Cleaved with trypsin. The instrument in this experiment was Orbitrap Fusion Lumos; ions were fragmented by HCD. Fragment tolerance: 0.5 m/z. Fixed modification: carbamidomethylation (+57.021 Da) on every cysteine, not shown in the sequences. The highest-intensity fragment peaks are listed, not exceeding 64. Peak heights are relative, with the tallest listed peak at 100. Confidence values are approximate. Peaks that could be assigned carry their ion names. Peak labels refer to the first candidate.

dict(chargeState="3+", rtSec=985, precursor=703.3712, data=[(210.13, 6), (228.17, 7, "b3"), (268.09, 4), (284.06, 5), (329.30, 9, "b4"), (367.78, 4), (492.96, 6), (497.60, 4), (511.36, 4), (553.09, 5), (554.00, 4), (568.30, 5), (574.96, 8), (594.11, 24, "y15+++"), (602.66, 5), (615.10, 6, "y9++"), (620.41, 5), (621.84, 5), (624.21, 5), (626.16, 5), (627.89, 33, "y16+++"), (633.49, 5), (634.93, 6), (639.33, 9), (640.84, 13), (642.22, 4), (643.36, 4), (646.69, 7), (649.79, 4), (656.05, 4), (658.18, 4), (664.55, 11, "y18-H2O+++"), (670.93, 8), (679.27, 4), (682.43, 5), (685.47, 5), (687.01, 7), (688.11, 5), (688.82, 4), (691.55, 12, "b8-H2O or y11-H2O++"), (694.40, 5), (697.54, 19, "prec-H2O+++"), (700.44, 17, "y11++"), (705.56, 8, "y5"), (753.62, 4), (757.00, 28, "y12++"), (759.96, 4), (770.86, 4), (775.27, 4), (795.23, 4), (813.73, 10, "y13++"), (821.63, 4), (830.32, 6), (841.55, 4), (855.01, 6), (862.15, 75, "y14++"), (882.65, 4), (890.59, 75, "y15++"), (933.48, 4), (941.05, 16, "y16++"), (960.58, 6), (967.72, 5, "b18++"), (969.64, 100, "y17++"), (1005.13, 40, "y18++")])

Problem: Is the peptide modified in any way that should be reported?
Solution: The answer is no.

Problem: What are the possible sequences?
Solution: VAGTGPILGNTRHEESWKR [0.99]

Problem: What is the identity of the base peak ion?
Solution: m/z 969.64: y17++, the last 17 residues (GTGPILGNTRHEESWKR), charge 2+.

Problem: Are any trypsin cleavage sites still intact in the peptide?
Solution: 2, located after R12 and K18.